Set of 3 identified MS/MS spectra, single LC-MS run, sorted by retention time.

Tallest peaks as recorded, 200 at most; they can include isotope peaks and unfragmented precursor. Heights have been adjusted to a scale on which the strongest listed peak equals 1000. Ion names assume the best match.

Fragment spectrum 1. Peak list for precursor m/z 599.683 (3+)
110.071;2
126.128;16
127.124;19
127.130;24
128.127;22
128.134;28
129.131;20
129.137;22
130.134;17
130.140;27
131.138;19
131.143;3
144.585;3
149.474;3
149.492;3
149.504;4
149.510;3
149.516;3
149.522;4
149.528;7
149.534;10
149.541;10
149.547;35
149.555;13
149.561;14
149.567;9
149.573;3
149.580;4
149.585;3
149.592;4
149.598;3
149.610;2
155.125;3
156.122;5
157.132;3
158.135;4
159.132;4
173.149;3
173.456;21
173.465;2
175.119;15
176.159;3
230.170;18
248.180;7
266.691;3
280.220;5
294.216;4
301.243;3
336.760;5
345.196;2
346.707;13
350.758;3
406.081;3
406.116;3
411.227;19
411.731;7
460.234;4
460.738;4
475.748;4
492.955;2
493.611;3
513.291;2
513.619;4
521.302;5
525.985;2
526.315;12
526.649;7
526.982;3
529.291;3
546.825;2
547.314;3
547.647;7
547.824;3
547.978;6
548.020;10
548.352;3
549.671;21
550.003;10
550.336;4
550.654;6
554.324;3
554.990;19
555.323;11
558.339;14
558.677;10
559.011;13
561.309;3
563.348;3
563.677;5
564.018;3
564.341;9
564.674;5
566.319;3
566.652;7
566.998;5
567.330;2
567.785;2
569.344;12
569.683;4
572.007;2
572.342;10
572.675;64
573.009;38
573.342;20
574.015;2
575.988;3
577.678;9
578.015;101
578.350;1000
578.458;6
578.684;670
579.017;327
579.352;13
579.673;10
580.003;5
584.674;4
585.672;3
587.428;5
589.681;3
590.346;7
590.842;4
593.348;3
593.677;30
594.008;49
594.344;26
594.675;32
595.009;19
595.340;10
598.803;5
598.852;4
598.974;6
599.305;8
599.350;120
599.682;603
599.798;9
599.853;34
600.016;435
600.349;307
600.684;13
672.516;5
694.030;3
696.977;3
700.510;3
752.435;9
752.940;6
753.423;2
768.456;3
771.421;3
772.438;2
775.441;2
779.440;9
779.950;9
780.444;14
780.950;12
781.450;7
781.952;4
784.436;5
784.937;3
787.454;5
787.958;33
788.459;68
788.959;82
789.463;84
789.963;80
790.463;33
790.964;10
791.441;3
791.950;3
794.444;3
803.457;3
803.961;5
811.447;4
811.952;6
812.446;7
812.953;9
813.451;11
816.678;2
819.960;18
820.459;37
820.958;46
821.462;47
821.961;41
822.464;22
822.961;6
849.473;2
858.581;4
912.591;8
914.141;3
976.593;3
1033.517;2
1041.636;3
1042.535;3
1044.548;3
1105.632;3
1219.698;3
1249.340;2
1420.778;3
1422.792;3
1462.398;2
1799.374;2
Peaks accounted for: 175.12 y1 +R, 266.69 y2 2+ +K(+229.16), 346.71 y3 2+ +C(+57.02), 411.23 y4 2+ +E, 475.75 y5 2+ +E, 587.43 b1 +(+229.16)-K(+229.16), 294.22 b1 2+, 700.51 b2 +L, 350.76 b2 2+, 976.59 b4 +M(+15.99)E, 1105.63 b5 +E, 811.95 b7 2+ +C(+57.02)K(+229.16), 912.59 b4-CH4SO, 1041.64 b5-CH4SO, 803.46 b7-NH3 2+, 672.52 a2, 578.35 parent-CH4SO 3+, 593.68 parent-H2O 3+, 594.01 parent-NH3 3+, 599.68 parent 3+, 230.17 whole tag, 126.13 reporter, 127.12 reporter, 127.13 reporter, 128.13 reporter, 128.13 reporter, 129.13 reporter, 129.14 reporter, 130.13 reporter, 130.14 reporter, 131.14 reporter, 131.14 reporter, 411.73 y4 2+ M+1, 578.68 parent-CH4SO 3+ M+1, 579.02 parent-CH4SO 3+ M+2, 579.35 parent-CH4SO 3+ M+3, 594.34 parent-NH3 3+ M+1, 594.68 parent-NH3 3+ M+2, 595.01 parent-NH3 3+ M+3, 600.02 parent 3+ M+1, 600.35 parent 3+ M+2, 600.68 parent 3+ M+3, 803.96 b7-NH3 2+ M+1
Proposed sequence: (+229.16)-K(+229.16)LM(+15.99)EEC(+57.02)K(+229.16)R 90%

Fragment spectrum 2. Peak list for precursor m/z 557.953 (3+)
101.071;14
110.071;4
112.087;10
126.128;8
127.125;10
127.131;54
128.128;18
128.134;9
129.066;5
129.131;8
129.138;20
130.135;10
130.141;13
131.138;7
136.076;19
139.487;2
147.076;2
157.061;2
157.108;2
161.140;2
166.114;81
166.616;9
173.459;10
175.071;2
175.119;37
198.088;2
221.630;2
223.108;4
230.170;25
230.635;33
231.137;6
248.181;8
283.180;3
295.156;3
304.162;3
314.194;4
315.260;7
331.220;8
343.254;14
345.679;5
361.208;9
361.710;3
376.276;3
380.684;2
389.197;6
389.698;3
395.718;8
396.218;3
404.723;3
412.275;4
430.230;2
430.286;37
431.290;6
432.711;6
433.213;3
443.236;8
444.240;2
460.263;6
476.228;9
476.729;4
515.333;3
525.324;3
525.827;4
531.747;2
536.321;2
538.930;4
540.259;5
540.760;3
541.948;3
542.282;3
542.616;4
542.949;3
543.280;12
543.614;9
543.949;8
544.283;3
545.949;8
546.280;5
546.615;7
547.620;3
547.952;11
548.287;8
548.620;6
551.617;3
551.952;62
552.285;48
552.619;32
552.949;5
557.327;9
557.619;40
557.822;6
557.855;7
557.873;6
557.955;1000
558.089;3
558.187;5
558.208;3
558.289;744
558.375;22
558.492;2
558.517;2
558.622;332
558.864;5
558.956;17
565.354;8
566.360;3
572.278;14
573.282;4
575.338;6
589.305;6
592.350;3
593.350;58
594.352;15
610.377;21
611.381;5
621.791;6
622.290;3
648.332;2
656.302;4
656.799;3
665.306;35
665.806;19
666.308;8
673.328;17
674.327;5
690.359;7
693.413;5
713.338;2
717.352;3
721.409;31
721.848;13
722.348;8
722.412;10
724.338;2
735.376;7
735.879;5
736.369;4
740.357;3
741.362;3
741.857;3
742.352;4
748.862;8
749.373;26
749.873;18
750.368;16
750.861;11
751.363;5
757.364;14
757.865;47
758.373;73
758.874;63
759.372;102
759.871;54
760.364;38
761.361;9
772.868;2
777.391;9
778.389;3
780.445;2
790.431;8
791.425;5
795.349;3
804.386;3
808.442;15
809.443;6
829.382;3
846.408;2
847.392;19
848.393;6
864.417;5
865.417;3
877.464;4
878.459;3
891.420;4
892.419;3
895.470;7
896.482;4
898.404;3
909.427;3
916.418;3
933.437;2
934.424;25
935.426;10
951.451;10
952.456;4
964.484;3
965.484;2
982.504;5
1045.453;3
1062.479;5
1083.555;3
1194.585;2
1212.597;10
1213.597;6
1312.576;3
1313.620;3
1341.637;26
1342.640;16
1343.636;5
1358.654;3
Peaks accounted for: 175.12 y1 +R, 331.22 y2 +R, 166.11 y2 2+, 460.26 y3 +E, 230.64 y3 2+, 589.31 y4 +E, 295.16 y4 2+, 690.36 y5 +T, 345.68 y5 2+, 777.39 y6 +S, 389.20 y6 2+, 864.42 y7 +S, 432.71 y7 2+, 951.45 y8 +S, 476.23 y8 2+, 540.26 y9 2+ +Q, 621.79 y10 2+ +Y, 665.31 y11 2+ +S, 343.25 b1 +(+229.16)-I, 430.29 b2 +S, 593.35 b3 +Y, 721.41 b4 +Q, 808.44 b5 +S, 895.47 b6 +S, 982.50 b7 +S, 1083.56 b8 +T, 1212.60 b9 +E, 1341.64 b10 +E, 749.37 b11 2+ +R, 157.11 y1-H2O, 314.19 y2-NH3, 443.24 y3-NH3, 221.63 y3-H2O 2+, 572.28 y4-NH3, 673.33 y5-NH3, 759.37 y6-H2O, 380.68 y6-NH3 2+, 846.41 y7-H2O, 847.39 y7-NH3, 933.44 y8-H2O, 934.42 y8-NH3, 1062.48 y9-NH3, 531.75 y9-NH3 2+, 1312.58 y11-NH3, 656.30 y11-H2O 2+, 412.28 b2-H2O, 575.34 b3-H2O, 790.43 b5-H2O, 877.46 b6-H2O, 1194.59 b9-H2O, 315.26 a1, 565.35 a3, 693.41 a4, 780.45 a5, 551.95 parent-H2O 3+, 557.96 parent 3+, 147.08 SS-CO internal, 157.06 SS-H2O internal, 175.07 SS internal, 101.07 Imm-Q, 112.09 Imm-R-NH3, 136.08 Imm-Y, 230.17 whole tag, 126.13 reporter, 127.13 reporter, 127.13 reporter, 128.13 reporter, 128.13 reporter, 129.13 reporter, 129.14 reporter, 130.14 reporter, 130.14 reporter, 131.14 reporter, 166.62 y2 2+ M+1, 231.14 y3 2+ M+1, 389.70 y6 2+ M+1, 431.29 b2 M+1, 433.21 y7 2+ M+1, 444.24 y3-NH3 M+1, 476.73 y8 2+ M+1, 540.76 y9 2+ M+1, 552.29 parent-H2O 3+ M+1, 552.62 parent-H2O 3+ M+2, 552.95 parent-H2O 3+ M+3, 566.36 a3 M+1, 573.28 y4-NH3 M+1, 594.35 b3 M+1, 622.29 y10 2+ M+1, 656.80 y11-H2O 2+ M+1, 665.81 y11 2+ M+1, 666.31 y11 2+ M+2, 674.33 y5-NH3 M+1, 722.41 b4 M+1, 749.87 b11 2+ M+1, 750.37 b11 2+ M+2, 778.39 y6 M+1, 809.44 b5 M+1, 848.39 y7-NH3 M+1, 865.42 y7 M+1, 935.43 y8-NH3 M+1, 952.46 y8 M+1, 1213.60 b9 M+1, 1342.64 b10 M+1, 1343.64 b10 M+2
Proposed sequence: (+229.16)-ISYQSSSTEERR 90%

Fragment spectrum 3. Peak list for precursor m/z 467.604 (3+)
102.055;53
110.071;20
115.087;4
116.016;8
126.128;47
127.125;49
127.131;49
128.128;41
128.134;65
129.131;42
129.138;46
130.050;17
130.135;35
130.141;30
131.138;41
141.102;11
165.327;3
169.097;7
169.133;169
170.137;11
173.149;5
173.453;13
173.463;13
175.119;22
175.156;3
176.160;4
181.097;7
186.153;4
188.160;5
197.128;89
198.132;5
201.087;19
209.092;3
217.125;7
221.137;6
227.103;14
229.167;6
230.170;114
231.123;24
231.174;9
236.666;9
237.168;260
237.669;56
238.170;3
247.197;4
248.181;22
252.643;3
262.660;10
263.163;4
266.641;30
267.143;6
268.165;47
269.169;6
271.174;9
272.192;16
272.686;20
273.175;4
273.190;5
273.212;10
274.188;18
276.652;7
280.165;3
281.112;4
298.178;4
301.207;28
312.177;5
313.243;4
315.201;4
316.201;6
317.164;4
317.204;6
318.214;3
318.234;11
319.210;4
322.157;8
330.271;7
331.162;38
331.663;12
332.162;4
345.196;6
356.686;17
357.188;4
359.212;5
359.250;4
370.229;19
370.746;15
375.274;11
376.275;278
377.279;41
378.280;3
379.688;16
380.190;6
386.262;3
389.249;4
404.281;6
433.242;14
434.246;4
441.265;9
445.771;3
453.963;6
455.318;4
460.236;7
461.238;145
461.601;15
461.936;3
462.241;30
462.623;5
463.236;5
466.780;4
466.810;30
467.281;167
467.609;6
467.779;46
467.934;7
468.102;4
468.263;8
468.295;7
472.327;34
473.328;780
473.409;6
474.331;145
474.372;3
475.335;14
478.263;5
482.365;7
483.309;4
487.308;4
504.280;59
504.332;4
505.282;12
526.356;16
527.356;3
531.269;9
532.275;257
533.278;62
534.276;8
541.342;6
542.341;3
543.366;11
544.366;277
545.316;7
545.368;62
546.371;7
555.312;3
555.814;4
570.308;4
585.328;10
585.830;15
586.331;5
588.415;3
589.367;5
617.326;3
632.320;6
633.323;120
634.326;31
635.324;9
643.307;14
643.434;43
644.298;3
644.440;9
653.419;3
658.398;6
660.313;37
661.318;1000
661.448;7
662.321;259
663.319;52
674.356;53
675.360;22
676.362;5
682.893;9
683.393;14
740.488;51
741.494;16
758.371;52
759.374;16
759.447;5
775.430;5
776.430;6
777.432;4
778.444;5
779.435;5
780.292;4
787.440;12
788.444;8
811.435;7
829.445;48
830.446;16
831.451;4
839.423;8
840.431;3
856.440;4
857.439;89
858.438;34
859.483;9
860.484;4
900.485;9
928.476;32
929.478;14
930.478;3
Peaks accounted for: 376.28 y1 +K(+229.16), 473.33 y2 +P, 237.17 y2 2+, 544.37 y3 +A, 272.69 y3 2+, 643.43 y4 +V, 740.49 y5 +P, 370.75 y5 2+, 301.21 b1 +(+229.16)-A, 461.24 b2 +C(+57.02), 532.28 b3 +A, 661.32 b4 +E, 758.37 b5 +P, 857.44 b6 +V, 928.48 b7 +A, 359.25 y1-NH3, 455.32 y2-H2O, 526.36 y3-H2O, 643.31 b4-H2O, 839.42 b6-H2O, 273.21 a1, 433.24 a2, 504.28 a3, 633.32 a4, 829.45 a6, 900.49 a7, 461.60 parent-H2O 3+, 141.10 AP-CO internal, 169.10 AP internal, 169.13 PV-CO internal, 197.13 PV internal, 201.09 AE internal, 209.09 EP-H2O internal, 227.10 EP internal, 268.17 PVA internal, 102.06 Imm-E, 230.17 whole tag, 126.13 reporter, 127.13 reporter, 127.13 reporter, 128.13 reporter, 128.13 reporter, 129.13 reporter, 129.14 reporter, 130.14 reporter, 130.14 reporter, 131.14 reporter, 170.14 PV-CO internal M+1, 198.13 PV internal M+1, 231.17 whole tag M+1, 237.67 y2 2+ M+1, 238.17 y2 2+ M+2, 269.17 PVA internal M+1, 273.19 y3 2+ M+1, 377.28 y1 M+1, 378.28 y1 M+2, 434.25 a2 M+1, 461.94 parent-H2O 3+ M+1, 462.24 b2 M+1, 474.33 y2 M+1, 475.34 y2 M+2, 505.28 a3 M+1, 527.36 y3-H2O M+1, 533.28 b3 M+1, 545.37 y3 M+1, 546.37 y3 M+2, 634.33 a4 M+1, 635.32 a4 M+2, 644.44 y4 M+1, 662.32 b4 M+1, 663.32 b4 M+2, 741.49 y5 M+1, 759.37 b5 M+1, 830.45 a6 M+1, 831.45 a6 M+2, 840.43 b6-H2O M+1, 858.44 b6 M+1, 929.48 b7 M+1, 930.48 b7 M+2
Proposed sequence: (+229.16)-AC(+57.02)AEPVAPK(+229.16) 99%

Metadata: The sample was taken from Homo sapiens. The digesting enzyme was trypsin. Spectra were acquired by HCD fragmentation; the instrument was Orbitrap Fusion.